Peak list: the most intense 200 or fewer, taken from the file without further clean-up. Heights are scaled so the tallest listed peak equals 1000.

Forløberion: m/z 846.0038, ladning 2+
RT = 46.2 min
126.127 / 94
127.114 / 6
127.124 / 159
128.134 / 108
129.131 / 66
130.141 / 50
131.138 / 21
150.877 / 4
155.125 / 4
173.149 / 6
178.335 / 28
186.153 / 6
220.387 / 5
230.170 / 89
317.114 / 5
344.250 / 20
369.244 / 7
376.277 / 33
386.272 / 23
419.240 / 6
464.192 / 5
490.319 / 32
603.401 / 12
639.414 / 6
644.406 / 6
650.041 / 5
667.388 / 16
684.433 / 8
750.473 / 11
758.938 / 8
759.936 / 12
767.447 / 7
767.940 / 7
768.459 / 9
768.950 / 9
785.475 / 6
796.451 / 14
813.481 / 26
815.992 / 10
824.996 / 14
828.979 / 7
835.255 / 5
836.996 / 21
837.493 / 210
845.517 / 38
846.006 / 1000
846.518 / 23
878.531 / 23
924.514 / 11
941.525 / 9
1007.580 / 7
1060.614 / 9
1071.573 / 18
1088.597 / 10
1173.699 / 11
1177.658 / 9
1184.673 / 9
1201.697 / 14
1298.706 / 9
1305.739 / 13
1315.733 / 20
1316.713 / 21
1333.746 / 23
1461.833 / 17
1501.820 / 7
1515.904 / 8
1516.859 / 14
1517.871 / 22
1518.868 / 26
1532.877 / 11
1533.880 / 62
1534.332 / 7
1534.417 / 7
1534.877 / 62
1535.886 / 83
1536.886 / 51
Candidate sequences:
1) (tmt)-RQGLEQFINK(tmt) (near certain)
Backbone bonds with an ion: 8 of 9; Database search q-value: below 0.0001; Source protein: Sorting nexin-12 (SNX12, Q9UMY4); Protein's organism: Homo sapiens; Precursor neutral mass: 1689.993 Da
Peak annotations: 126.127 reporter, 127.124 reporter, 128.134 reporter, 129.131 reporter, 130.141 reporter, 131.138 reporter, 230.170 tag ion, 376.277 y1, 386.272 b1, 490.319 y2, 603.401 y3, 684.433 b4, 750.473 y4, 796.451 b5-NH3, 813.481 b5, 836.996 prec-H2O^2+, 837.493 prec-NH3^2+, 846.006 prec^2+, 878.531 y5, 924.514 b6-NH3, 941.525 b6, 1007.580 y6, 1060.614 a7, 1071.573 b7-NH3, 1088.597 b7, 1173.699 a8, 1177.658 y8, 1184.673 b8-NH3, 1201.697 b8, 1298.706 b9-NH3, 1305.739 y9, 1315.733 b9

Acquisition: The sample was sourced from Homo sapiens. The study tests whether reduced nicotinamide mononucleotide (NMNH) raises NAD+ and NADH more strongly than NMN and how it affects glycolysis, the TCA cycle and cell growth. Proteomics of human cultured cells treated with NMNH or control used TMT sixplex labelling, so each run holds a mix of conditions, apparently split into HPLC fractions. The peptides come from proteins digested with trypsin. Note that the data were acquired on Orbitrap Fusion Lumos with HCD fragmentation.